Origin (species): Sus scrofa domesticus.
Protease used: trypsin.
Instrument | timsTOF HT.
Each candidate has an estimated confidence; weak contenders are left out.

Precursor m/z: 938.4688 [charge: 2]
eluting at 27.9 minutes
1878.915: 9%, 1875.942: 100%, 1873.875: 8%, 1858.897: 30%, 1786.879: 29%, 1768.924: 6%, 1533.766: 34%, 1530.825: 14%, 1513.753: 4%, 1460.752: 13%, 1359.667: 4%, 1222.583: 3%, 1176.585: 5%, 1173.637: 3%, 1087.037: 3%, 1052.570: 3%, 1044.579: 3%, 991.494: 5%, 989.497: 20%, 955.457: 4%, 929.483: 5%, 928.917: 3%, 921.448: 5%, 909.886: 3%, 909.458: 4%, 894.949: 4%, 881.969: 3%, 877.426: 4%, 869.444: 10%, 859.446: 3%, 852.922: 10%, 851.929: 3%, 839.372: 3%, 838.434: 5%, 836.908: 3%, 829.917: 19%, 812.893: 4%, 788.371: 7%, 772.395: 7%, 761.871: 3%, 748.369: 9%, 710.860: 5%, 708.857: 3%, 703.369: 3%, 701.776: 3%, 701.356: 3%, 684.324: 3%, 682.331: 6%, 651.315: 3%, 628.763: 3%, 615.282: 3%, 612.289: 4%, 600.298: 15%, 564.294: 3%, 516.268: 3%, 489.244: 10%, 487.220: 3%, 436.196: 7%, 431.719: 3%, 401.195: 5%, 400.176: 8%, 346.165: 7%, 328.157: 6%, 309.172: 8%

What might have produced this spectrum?
TAQDALTSVKESEVAQQA
Est. probability: 99%

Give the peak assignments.
516.268: y5, 989.497: y9, 1460.752: y14, 487.220: b5, 600.298: b6, 701.356: b7, 788.371: b8, 829.917: b16^2, 1786.879: b17, 400.176: y4-NH3, 684.324: b7-NH3, 869.444: b9-H2O, 1513.753: b15-NH3